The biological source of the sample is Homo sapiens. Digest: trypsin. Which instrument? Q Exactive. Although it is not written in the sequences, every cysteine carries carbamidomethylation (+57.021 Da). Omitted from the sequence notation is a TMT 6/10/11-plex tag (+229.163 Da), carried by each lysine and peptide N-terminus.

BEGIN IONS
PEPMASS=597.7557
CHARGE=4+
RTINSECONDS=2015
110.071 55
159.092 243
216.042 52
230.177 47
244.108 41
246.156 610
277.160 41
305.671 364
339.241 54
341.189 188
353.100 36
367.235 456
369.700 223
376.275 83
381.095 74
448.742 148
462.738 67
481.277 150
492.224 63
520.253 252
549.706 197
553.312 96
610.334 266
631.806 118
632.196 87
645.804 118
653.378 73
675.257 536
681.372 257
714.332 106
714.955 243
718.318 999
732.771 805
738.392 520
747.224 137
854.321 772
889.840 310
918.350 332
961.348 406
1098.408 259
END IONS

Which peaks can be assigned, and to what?
110.071: immonium H | 159.092: immonium W | 216.042: immonium Y(ph) | 244.108: int(WG) | 246.156: y2 | 277.160: b2(2+) | 305.671: b3(2+) | 339.241: a1 | 341.189: b4(2+) | 353.100: int(HY(ph)-28) | 367.235: b1 | 369.700: b5(2+) | 381.095: int(HY(ph)) | 462.738: b6(2+) | 492.224: y4 | 520.253: b7(2+) | 549.706: y8(2+) | 553.312: b2 | 610.334: b3 | 645.804: b10(2+) | 653.378: a4 | 675.257: y11(2+) | 681.372: b4 | 714.332: b11(2+) | 714.955: b16(3+) | 718.318: y6 | 732.771: y12(2+) | 738.392: b5 | 854.321: y14(2+) | 889.840: y15(2+) | 918.350: y16(2+) | 961.348: y7 | 1098.408: y8

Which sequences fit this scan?
HWGAGWDGGHHY(ph)PEMDAR
How sure: confident, 99%

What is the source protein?
Cdc42 effector protein 1 (CDC42EP1, Q00587), residues 320 to 337.

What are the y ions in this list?
y2, y4, y6, y7, y8, y11, y12, y14, y15 and y16.